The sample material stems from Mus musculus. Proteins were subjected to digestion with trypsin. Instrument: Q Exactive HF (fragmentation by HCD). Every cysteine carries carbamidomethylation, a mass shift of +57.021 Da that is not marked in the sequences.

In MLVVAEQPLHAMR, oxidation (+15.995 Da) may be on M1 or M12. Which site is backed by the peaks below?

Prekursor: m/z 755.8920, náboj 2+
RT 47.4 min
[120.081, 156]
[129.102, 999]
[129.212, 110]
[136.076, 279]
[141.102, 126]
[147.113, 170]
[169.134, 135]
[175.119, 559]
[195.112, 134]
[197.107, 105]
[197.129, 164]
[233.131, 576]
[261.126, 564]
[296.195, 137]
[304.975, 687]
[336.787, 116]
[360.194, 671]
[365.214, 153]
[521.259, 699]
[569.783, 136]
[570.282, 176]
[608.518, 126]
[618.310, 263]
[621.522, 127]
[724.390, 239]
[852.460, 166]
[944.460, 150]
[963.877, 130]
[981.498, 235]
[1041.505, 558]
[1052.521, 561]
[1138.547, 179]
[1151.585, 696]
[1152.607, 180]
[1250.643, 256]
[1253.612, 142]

The modification must be on M1, not on M12, to fit b(2) at 261.126, b(3) at 360.194 and y(10) at 1151.585. Modification site M1, peptide M[Oxidation]LVVAEQPLHAMR.

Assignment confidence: 99%
Fragment matches:
m/z 1151.59: y(10)
m/z 360.19: b(3)
m/z 233.13: a(2)
m/z 261.13: b(2)
m/z 1052.52: y(9)
m/z 175.12: y(1)
m/z 1250.64: y(11)
m/z 724.39: y(6)
m/z 981.50: y(8)
m/z 852.46: y(7)
m/z 197.13: b(2)-CH4SO
m/z 296.20: b(3)-CH4SO